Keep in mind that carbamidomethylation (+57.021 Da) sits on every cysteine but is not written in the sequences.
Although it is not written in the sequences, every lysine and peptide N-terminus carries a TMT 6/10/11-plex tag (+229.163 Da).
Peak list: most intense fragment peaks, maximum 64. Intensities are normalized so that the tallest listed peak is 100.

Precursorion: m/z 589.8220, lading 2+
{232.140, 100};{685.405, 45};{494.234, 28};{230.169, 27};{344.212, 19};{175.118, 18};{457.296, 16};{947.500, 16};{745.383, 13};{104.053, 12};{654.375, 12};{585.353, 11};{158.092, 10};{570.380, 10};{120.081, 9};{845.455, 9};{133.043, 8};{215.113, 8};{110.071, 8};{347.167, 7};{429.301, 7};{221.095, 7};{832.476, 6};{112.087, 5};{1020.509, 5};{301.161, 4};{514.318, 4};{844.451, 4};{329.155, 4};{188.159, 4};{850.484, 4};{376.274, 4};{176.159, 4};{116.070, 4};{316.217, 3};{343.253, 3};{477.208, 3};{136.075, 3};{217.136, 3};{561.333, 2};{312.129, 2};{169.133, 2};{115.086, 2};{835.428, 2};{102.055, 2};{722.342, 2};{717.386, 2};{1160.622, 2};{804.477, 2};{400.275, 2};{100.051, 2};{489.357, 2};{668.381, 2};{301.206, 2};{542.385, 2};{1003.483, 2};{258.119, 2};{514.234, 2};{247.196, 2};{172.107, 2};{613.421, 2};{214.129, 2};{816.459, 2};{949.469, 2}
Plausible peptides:
  NLLDFDGR [99%]
Chemical formula: C49[13C]4H84N13[15N]O16 | Calculated monoisotopic mass: 1177.6294 Da | Bond coverage: 7 of 7 | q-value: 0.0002
Fragment annotation:
112.087,Imm-R-NH3
120.081,Imm-F
158.092,y1-NH3
175.118,y1
214.129,y2-H2O
215.113,y2-NH3
230.169,whole tag
232.140,y2
316.217,a1
329.155,y3-H2O
344.212,b1
347.167,y3
429.301,a2
457.296,b2
477.208,y4-NH3
494.234,y4
542.385,a3
570.380,b3
668.381,b4-NH3
685.405,b4
722.342,y6
804.477,a5
832.476,b5
835.428,y7
947.500,b6

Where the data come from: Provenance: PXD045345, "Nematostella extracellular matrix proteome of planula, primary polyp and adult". Derived from Nematostella vectensis. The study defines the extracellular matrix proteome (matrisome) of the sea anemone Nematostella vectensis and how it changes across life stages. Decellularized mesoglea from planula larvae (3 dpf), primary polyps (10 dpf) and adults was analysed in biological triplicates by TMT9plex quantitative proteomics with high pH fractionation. Sample conditions: material: decellularized mesoglea (extracellular matrix). Enzyme: trypsin. Data acquired on Q Exactive.